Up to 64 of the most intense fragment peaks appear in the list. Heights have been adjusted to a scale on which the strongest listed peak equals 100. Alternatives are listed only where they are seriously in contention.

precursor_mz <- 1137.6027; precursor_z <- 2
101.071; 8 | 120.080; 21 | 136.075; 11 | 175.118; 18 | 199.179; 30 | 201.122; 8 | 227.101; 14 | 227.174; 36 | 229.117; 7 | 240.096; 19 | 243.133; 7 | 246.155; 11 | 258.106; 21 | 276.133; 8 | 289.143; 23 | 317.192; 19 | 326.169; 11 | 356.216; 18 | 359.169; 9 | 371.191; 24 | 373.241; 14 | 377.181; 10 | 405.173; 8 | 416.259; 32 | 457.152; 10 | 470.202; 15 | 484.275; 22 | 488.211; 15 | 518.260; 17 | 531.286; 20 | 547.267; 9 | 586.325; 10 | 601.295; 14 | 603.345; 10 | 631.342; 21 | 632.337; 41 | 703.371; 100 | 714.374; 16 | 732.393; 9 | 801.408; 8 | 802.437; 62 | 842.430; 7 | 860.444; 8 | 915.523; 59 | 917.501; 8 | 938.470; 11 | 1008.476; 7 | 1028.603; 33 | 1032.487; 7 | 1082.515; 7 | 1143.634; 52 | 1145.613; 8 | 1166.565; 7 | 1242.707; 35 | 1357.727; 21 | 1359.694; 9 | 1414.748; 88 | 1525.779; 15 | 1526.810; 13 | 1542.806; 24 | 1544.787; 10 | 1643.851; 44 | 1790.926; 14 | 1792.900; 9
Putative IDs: {"ILEQFTQGDVDILVATDVAAR": "very high"}
Modified residues: none | Elemental formula: C100H164N26O34 | Theoretical neutral mass: 2273.1903 Da | Error: +0.2 ppm | Intensity explained: 81% | Bonds covered: 19 of 20 | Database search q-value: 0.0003 | Protein: ATP-dependent RNA helicase RhlB (rhlB, Q9KV52) | Measured neutral mass: 2273.191 Da | Order not shown by the fragments: none
Fragment matches:
immonium Q 101.071
immonium F 120.080
y1 175.118
a2 199.179
DI-CO internal 201.122
b2 227.174
DI internal 229.117
EQ-H2O internal 240.096
LE internal 243.133
y2 246.155
EQ internal 258.106
QF internal 276.133
y3 317.192
b3 356.216
QFT-H2O internal 359.169
LEQ internal 371.191
QFT internal 377.181
EQF internal 405.173
y4 416.259
b4 484.275
LEQF internal 518.260
y5 531.286
a5 603.345
b5 631.342
y6 632.337
y7 703.371
b6-H2O 714.374
b6 732.393
y8 802.437
b7-H2O 842.430
b7 860.444
y9 915.523
y10 1028.603
b9 1032.487
y11 1143.634
y12 1242.707
y13 1357.727
y14 1414.748
y15-NH3 1525.779
y15 1542.806
y16 1643.851
y17 1790.926

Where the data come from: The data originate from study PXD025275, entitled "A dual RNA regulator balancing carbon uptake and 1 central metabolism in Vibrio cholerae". The analysed material came from Vibrio cholerae O1 biovar El Tor str. N16961. The sample: material: cell lysate immunoprecipitate; genotype: wild type with empty vector control; treatment: anti-FLAG pull-down; medium: LB; time: mid-log phase. The digest was prepared with trypsin. Spectra from Q Exactive Plus, fragmentation method HCD.